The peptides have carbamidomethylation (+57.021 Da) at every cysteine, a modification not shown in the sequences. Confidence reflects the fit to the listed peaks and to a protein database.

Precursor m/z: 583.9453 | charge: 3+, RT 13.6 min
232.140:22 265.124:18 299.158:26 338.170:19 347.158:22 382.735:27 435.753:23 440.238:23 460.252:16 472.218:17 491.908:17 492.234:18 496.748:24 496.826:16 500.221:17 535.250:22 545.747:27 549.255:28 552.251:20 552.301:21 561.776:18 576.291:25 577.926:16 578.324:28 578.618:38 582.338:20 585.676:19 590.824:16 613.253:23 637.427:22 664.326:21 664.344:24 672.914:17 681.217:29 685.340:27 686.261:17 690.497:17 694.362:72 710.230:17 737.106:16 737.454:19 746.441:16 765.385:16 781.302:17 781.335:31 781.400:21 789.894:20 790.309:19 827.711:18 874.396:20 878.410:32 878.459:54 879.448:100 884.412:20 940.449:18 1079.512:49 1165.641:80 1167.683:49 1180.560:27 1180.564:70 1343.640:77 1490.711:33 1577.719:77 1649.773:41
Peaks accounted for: 232.14 -> y2, 299.16 -> y5²⁺, 460.25 -> y4, 496.75 -> y9²⁺, 552.25 -> b5-H2O, 694.36 -> y6, 781.40 -> y7, 878.46 -> y8, 1079.51 -> y10, 1180.56 -> y11, 1343.64 -> y12, 1490.71 -> y13, 1577.72 -> y14
Proposed sequence: TASFYTSNPSPHLN(deam)GR
Confidence in the match: near certain, 98%
Modifications: deamidation on N14
Share of listed intensity explained: 31%

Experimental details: The protease used was trypsin. Note that the data were acquired on autoflex with CID fragmentation.